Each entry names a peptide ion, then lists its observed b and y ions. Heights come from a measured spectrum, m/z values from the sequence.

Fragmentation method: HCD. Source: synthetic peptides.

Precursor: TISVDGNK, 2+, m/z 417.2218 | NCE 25
619.3046 ... 100 "y6"
532.2725 ... 7 "y5"
433.2041 ... 6 "y4"
318.1772 ... 2 "y3"
302.1711 ... 2 "b3"
215.1390 ... 24 "b2"
147.1128 ... 9 "y1"

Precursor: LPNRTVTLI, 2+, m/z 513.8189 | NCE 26
913.5466 ... 24 "y8"
895.5359 ... 49 "b8"
816.4938 ... 16 "y7"
782.4519 ... 81 "b7"
702.4509 ... 1 "y6"
681.4042 ... 31 "b6"
582.3358 ... 5 "b5"
546.3497 ... 1 "y5"
481.2881 ... 4 "b4"
457.2769 ... 100 "y8++"
448.2716 ... 49 "b8++"
445.3021 ... 1 "y4"
391.7296 ... 80 "b7++"
346.2336 ... 9 "y3"
341.2057 ... 6 "b6++"
325.1870 ... 1 "b3"
291.6715 ... 1 "b5++"
245.1860 ... 55 "y2"
211.1441 ... 7 "b2"
132.1019 ... 50 "y1"

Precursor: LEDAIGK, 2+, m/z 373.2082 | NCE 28
632.3250 ... 100 "y6"
503.2824 ... 96 "y5"
388.2554 ... 19 "y4"
317.2183 ... 34 "y3"
243.1339 ... 37 "b2"
204.1343 ... 72 "y2"
147.1128 ... 78 "y1"

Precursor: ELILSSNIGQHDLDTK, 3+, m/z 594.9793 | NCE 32
1314.6284 ... 10 "y12"
1227.5964 ... 6 "y11"
1140.5643 ... 6 "y10"
1026.5215 ... 18 "y9"
913.4374 ... 88 "y8"
856.4159 ... 7 "y7"
770.9019 ... 14 "y14++"
768.3887 ... 4 "b14++"
728.3574 ... 29 "y6"
714.3599 ... 63 "y13++"
657.8179 ... 94 "y12++"
614.3018 ... 42 "y11++"
591.2985 ... 16 "y5"
570.7858 ... 14 "y10++"
513.7643 ... 8 "y9++"
476.2715 ... 16 "y4"
457.2223 ... 7 "y8++"
363.1874 ... 27 "y3"
356.2180 ... 19 "b3"
248.1605 ... 100 "y2"
243.1339 ... 93 "b2"
147.1128 ... 41 "y1"

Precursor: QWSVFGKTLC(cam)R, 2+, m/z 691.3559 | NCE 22
1067.5667 ... 100 "y9"
980.5346 ... 32 "y8"
881.4662 ... 73 "y7"
833.4304 ... 7 "b7"
734.3978 ... 73 "y6"
677.3763 ... 13 "y5"
648.3140 ... 9 "b5"
627.3266 ... 27 "y10++"
549.2814 ... 45 "y4"
534.2869 ... 33 "y9++"
501.2456 ... 10 "b4"
448.2337 ... 8 "y3"
441.2367 ... 11 "y7++"
402.1772 ... 22 "b3"
315.1452 ... 48 "b2"
175.1190 ... 16 "y1"

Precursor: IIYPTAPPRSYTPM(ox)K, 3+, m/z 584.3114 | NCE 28
1264.6354 ... 2 "y11"
1163.5878 ... 2 "y10"
1092.5507 ... 10 "y9"
995.4979 ... 2 "y8"
819.4214 ... 5 "y14++"
762.8794 ... 71 "y13++"
681.3477 ... 100 "y12++"
632.8214 ... 18 "y11++"
582.2975 ... 9 "y10++"
546.7789 ... 17 "y9++"
492.2487 ... 1 "y4"
391.2010 ... 10 "y3"
390.2387 ... 4 "b3"
294.1482 ... 1 "y2"
227.1754 ... 42 "b2"
147.1128 ... 3 "y1"

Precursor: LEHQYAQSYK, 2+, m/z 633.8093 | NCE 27
1153.5272 ... 1 "y9"
1120.5059 ... 2 "b9"
1024.4846 ... 11 "y8"
957.4424 ... 3 "b8"
887.4258 ... 21 "y7"
870.4105 ... 8 "b7"
759.3672 ... 19 "y6"
742.3519 ... 4 "b6"
671.3148 ... 4 "b5"
596.3038 ... 8 "y5"
577.2673 ... 11 "y9++"
525.2667 ... 3 "y4"
512.7460 ... 100 "y8++"
508.2514 ... 9 "b4"
479.2249 ... 2 "b8++"
435.7089 ... 1 "b7++"
397.2082 ... 8 "y3"
380.1928 ... 17 "b3"
380.1872 ... 17 "y6++"
310.1761 ... 5 "y2"
243.1339 ... 4 "b2"
147.1128 ... 6 "y1"

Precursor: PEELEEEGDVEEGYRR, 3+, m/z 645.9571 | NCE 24
1028.4055 ... 6 "b9"
919.9056 ... 52 "y15++"
855.3843 ... 100 "y14++"
790.8630 ... 43 "y13++"
734.3210 ... 47 "y12++"
669.7997 ... 24 "y11++"
605.2784 ... 8 "y10++"
598.2719 ... 6 "b5"
540.7571 ... 9 "y9++"
469.2293 ... 11 "b4"
454.7329 ... 16 "y7++"
356.1452 ... 20 "b3"
340.6774 ... 2 "y5++"
276.1561 ... 2 "y4++"
227.1026 ... 30 "b2"

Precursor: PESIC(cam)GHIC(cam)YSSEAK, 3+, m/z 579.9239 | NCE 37
1311.5457 ... 28 "y11"
1151.5150 ... 36 "y10"
1094.4935 ... 13 "y9"
957.4346 ... 56 "y8"
844.3505 ... 78 "y7"
781.3298 ... 28 "b7"
656.2764 ... 55 "y11++"
576.2611 ... 9 "y10++"
547.7504 ... 20 "y9++"
527.7259 ... 7 "b9++"
521.2566 ... 44 "y5"
434.2245 ... 14 "y4"
391.1685 ... 11 "b7++"
314.1347 ... 37 "b3"
227.1026 ... 78 "b2"
218.1499 ... 96 "y2"
147.1128 ... 100 "y1"

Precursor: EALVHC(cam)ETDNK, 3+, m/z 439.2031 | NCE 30
903.3625 ... 13 "y7"
766.3036 ... 45 "y6"
606.2729 ... 10 "y5"
593.7797 ... 4 "y10++"
558.2611 ... 20 "y9++"
501.7191 ... 62 "y8++"
477.2303 ... 15 "y4"
452.1849 ... 100 "y7++"
383.6554 ... 1 "y6++"
376.1827 ... 8 "y3"
261.1557 ... 51 "y2"
201.0870 ... 3 "b2"
147.1128 ... 14 "y1"

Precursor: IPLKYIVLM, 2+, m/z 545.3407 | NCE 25
976.5900 ... 25 "y8"
940.6230 ... 38 "b8"
827.5389 ... 100 "b7"
488.7986 ... 77 "y8++"
414.2731 ... 22 "b7++"
263.1424 ... 50 "y2"
211.1441 ... 17 "b2"
150.0583 ... 71 "y1"

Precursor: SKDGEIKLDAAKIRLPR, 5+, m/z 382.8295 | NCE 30
697.4537 ... 4 "y12++"
640.9117 ... 25 "y11++"
630.3093 ... 7 "b6"
576.8642 ... 97 "y10++"
565.6686 ... 14 "y15+++"
527.3262 ... 27 "y14+++"
520.3222 ... 100 "y9++"
517.2253 ... 14 "b5"
508.3191 ... 4 "y13+++"
493.7613 ... 16 "b9++"
465.3049 ... 23 "y12+++"
462.8087 ... 65 "y8++"
427.6102 ... 64 "y11+++"
427.2902 ... 69 "y7++"
391.7716 ... 86 "y6++"
388.1827 ... 2 "b4"
385.2558 ... 19 "y3"
384.9119 ... 18 "y10+++"
347.2172 ... 8 "y9+++"
331.1612 ... 8 "b3"
327.7241 ... 42 "y5++"
308.8749 ... 56 "y8+++"
285.1959 ... 12 "y7+++"
272.1717 ... 11 "y2"
261.5168 ... 3 "y6+++"
259.1163 ... 2 "b5++"
216.1343 ... 12 "b2"
175.1190 ... 26 "y1"
166.0842 ... 2 "b3++"

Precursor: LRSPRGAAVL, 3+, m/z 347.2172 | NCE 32
809.4741 ... 18 "b8"
738.4370 ... 7 "b7"
454.7749 ... 10 "b9++"
405.2407 ... 100 "b8++"
369.7221 ... 37 "b7++"
357.2245 ... 3 "b3"
334.2036 ... 10 "b6++"
305.6928 ... 10 "b5++"
270.1924 ... 5 "b2"
132.1019 ... 72 "y1"

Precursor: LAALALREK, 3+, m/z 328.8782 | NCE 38
800.4988 ... 5 "y7"
729.4617 ... 22 "y6"
616.3777 ... 100 "y5"
545.3406 ... 36 "y4"
432.2565 ... 15 "y3"
400.7531 ... 1 "y7++"
369.2496 ... 1 "b4"
365.2345 ... 4 "y6++"
308.6925 ... 6 "y5++"
276.1554 ... 10 "y2"
273.1739 ... 2 "y4++"
256.1656 ... 15 "b3"
185.1284 ... 55 "b2"
147.1128 ... 6 "y1"